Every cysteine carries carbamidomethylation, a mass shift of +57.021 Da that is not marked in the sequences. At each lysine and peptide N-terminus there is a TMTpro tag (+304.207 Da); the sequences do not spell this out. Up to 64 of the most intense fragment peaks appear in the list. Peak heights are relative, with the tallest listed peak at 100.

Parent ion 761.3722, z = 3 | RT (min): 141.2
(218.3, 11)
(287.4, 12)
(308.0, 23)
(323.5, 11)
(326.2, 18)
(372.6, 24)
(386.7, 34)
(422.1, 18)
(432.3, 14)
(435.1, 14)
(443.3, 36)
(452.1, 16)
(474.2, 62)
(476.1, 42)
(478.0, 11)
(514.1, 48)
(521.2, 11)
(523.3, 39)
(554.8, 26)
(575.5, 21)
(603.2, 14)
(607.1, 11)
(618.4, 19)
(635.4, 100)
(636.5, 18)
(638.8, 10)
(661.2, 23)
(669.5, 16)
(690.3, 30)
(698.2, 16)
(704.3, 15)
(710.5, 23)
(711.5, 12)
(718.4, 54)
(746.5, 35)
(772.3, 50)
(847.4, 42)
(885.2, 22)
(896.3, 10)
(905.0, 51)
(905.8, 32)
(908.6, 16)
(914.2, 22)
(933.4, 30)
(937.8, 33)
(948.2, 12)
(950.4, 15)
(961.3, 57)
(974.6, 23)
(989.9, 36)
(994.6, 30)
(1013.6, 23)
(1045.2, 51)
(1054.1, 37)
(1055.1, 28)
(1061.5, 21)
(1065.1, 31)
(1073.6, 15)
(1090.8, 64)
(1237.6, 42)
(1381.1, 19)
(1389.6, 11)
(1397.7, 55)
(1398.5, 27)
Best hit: QAMHLCFENLMEGIER (prob. 0.99)
Modifications: only the fixed ones
Elemental formula: C91[13C]7H157N25[15N]2O29S3
Calculated monoisotopic mass: 2281.0978 Da
Explained intensity: 45%
Cleavages seen: 10 of 15
Protein match: Exportin-7 (XPO7, Q9UIA9)
Position in protein: 1033-1048
Organism: Homo sapiens
Precursor neutral mass: 2281.095 Da
Termini: one end was not made by the enzyme
Matched peaks:
| m/z | ion |
|---|---|
| 474.2 | y4 |
| 603.2 | y5 |
| 847.4 | y7 |
| 961.3 | y8 |
| 1237.6 | y10 |
| 1397.7 | y11 |
| 635.4 | b3 |
| 772.3 | b4 |
| 386.7 | b4(2+) |
| 443.3 | b5(2+) |
| 523.3 | b6(2+) |
| 661.2 | b8(2+) |
| 718.4 | b9(2+) |
| 905.0 | b12(2+) |
| 933.4 | b13(2+) |
| 989.9 | b14(2+) |
| 476.1 | a2 |
| 636.5 | b3 13C |
| 1398.5 | y11 13C |

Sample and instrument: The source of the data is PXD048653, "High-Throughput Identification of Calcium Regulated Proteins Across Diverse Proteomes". Species of origin: Homo sapiens. Proteome integral solubility alteration (PISA) thermal stability assays were used to find proteins whose thermostability changes with calcium, across human cell lysate, yeast lysate and mouse mitochondria. In these runs, HEK293T lysates treated with EGTA, calcium, magnesium or calcium plus magnesium were heated over a 42-62 °C gradient, and the soluble fractions were TMTpro-multiplexed and fractionated. Conditions of this sample: strain: HEK293T; material: cell lysate, soluble fraction after heating; treatment: thermal gradient 42-62 °C (PISA); fraction: 3. Digestion: trypsin. Mass spectrometer: Orbitrap Eclipse. Fragmentation method: CID. Fragment m/z values are accurate only to about 0.5.